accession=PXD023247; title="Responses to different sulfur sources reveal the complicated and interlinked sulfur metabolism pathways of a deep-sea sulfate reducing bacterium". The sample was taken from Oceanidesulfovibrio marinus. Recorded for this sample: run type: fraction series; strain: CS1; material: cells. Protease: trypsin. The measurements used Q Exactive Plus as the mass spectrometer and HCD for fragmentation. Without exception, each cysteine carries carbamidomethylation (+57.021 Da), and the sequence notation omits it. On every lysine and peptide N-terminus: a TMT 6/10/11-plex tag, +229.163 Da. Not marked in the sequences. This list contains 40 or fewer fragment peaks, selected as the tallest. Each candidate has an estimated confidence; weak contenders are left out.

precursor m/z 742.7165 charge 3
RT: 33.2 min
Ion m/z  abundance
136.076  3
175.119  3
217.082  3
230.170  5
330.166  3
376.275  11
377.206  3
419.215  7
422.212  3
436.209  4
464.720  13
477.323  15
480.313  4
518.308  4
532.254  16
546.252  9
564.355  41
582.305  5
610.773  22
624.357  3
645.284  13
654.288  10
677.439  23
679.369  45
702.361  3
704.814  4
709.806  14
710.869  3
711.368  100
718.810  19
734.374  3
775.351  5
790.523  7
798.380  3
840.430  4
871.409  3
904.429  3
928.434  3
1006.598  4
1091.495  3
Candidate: IHCACGYESELLSTK
Reliability: firm, 99%
Modifications: only the fixed ones; Elemental formula: C90[13C]8H158N22[15N]2O30S2; Precursor mass error: +2.3 ppm; Source protein: Large ribosomal subunit protein bL31 (rpmE, A0A6P1ZBY8); Location: 14-28; Residues the ladder does not order: I1-H2, C3-C5
Peaks accounted for: imm. Y = 136.076, int. ES = 217.082, tag ion = 230.170, int. SEL = 330.166, y1 = 376.275, b5++ = 436.209, b6++ = 464.720, y2 = 477.323, b2 = 480.313, b7++ = 546.252, y3 = 564.355, b8++ = 610.773, b9-H2O++ = 645.284, b9++ = 654.288, y4 = 677.439, b10-H2O++ = 709.806, b10++ = 718.810, b11++ = 775.351, y5 = 790.523, b5 = 871.409, b6 = 928.434, y7 = 1006.598, b7 = 1091.495